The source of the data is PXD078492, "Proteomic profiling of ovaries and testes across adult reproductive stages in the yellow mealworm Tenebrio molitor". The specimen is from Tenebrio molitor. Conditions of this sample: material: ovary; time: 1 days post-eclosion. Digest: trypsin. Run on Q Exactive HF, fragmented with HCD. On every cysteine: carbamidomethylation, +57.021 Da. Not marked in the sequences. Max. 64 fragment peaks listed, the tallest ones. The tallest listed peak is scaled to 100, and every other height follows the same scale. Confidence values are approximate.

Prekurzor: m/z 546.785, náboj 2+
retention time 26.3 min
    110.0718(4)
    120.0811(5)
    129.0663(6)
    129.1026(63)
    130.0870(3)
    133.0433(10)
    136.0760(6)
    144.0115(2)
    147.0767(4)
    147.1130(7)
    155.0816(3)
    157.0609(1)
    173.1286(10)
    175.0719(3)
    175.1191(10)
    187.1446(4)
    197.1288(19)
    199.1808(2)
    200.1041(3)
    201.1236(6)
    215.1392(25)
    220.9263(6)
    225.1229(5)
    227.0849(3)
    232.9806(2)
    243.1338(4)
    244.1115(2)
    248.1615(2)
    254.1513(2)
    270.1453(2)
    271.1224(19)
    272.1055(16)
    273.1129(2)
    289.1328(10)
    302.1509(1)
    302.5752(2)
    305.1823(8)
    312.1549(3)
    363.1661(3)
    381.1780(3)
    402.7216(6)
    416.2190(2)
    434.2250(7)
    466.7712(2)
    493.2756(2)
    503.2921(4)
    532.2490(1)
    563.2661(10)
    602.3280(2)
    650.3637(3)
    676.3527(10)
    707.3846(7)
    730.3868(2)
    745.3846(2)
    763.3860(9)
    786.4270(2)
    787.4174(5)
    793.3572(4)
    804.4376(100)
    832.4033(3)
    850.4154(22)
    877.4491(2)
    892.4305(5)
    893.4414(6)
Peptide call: CKPGFTLNR
Certainty: 99%
PTMs: only the fixed ones; Chemical formula: C47H77N15O13S; Calculated mass: 1091.5546 Da; Backbone bonds with an ion: 6 of 8; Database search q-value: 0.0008; Order not shown by the fragments: T6-N8
Matched peaks: 175.1191 = y1, 503.2921 = y4, 650.3637 = y5, 707.3846 = y6, 804.4376 = y7, 402.7216 = y7++, 466.7712 = y8++, 289.1328 = b2, 786.4270 = y7-H2O, 787.4174 = y7-NH3, 271.1224 = b2-H2O, 272.1055 = b2-NH3, 133.0433 = a1, 302.1509 = int PGF, 120.0811 = imm(F)